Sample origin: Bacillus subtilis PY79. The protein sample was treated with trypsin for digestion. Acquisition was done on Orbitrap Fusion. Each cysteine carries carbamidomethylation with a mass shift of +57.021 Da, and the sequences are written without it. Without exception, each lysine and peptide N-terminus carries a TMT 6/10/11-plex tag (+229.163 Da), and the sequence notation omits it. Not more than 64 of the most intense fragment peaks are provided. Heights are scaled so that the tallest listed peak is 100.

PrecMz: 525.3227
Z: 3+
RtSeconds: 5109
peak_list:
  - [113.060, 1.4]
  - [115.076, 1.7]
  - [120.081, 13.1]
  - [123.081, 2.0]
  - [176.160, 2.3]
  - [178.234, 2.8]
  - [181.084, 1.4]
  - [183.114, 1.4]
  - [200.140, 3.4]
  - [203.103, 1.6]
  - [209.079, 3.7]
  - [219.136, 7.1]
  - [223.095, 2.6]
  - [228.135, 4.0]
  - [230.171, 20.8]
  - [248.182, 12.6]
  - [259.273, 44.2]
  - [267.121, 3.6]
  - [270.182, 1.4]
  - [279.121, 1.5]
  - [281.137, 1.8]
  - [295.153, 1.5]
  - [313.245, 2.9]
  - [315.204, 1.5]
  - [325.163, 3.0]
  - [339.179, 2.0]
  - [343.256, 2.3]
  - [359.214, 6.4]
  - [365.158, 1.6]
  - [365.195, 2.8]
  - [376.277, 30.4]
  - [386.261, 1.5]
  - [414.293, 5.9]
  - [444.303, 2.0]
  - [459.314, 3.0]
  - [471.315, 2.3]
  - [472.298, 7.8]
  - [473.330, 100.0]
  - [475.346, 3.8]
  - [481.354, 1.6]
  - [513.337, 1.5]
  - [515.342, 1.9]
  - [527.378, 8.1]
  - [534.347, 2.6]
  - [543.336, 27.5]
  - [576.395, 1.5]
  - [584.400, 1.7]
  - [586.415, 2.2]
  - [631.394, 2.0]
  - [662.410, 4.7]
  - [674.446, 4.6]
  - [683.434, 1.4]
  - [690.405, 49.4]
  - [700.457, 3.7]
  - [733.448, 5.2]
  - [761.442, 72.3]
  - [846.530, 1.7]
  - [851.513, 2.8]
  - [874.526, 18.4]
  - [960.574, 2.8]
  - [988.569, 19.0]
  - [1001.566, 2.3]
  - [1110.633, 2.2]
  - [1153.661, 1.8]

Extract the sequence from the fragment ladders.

At charge 3+, a precursor m/z of 525.3227 gives a neutral mass of 1572.946 Da.

y series, read from the C-terminus, beginning at water plus a proton (19.018):
y1 376.277: +357.259 = K(+229.16)
y2 473.330: +97.053 = P
y3 586.415: +113.085 = L/I
y4 700.457: +114.042 = N
What remains between the final y ion and the whole peptide (MH+)? 873.50 = an unresolved gap

b series, N-terminal residue first, counted from a proton (1.007):
b1 359.214: +358.207 = E with the terminal +229.16
b2 472.298: +113.084 = L/I
b3 543.336: +71.038 = A
b4 690.405: +147.069 = F
b5 761.442: +71.037 = A
b6 874.526: +113.084 = L/I
b7 988.569: +114.043 = N
Between the last b ion and the whole peptide (MH+ - H2O): 567.37 = an unresolved gap

Peptide: EIAFAINIPK | calculated mass: 1572.965 Da. These steps cannot tell L from I.

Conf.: 90%
Fragment assignments:
Imm-F	120.081
int(IN-28)	200.140
int(IN)	228.135
tag ion	230.171
b(1)	359.214
y(1)	376.277
a(2)	444.303
b(2)	472.298
y(2)	473.330
a(3)	515.342
b(3)	543.336
y(3)	586.415
a(4)	662.410
y(4)-17	683.434
b(4)	690.405
y(4)	700.457
a(5)	733.448
b(5)	761.442
a(6)	846.530
b(6)	874.526
a(7)	960.574
b(7)	988.569